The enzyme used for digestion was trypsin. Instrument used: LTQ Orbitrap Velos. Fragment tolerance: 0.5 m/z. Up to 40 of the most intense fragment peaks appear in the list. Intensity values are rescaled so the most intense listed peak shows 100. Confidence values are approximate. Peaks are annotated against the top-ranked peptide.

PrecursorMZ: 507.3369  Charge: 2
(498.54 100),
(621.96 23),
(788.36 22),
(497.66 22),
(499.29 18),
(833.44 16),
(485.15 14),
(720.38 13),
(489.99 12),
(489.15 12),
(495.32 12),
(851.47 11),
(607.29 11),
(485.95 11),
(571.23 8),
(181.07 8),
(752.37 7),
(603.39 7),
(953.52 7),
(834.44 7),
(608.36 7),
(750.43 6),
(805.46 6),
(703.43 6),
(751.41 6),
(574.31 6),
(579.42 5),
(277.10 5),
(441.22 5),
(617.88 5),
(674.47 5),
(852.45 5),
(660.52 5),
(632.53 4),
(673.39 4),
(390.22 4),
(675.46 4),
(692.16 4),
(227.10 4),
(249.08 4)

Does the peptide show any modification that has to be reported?
Yes: a heavy SILAC label on R1 and a heavy SILAC label on R8.

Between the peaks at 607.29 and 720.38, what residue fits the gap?
The residue matching the gap of 113.09 is leucine or isoleucine (L/I), residue mass 113.08.

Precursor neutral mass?
The calculation (m/z − 1.00728) × 2 returns 1012.659 Da.

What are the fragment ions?
* 498.54 = precursor-18^2
* 499.29 = precursor-17^2
* 833.44 = b7
* 720.38 = b6
* 851.47 = y7
* 607.29 = b5
* 181.07 = y1
* 603.39 = y5
* 750.43 = y6
* 805.46 = a7
* 703.43 = b6-17
* 277.10 = y2-17
* 852.45 = y7+i
* 390.22 = y3-17

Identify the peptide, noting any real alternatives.
R[+6.0201]TFPVLLR[+6.0201]
Match confidence: high, 99%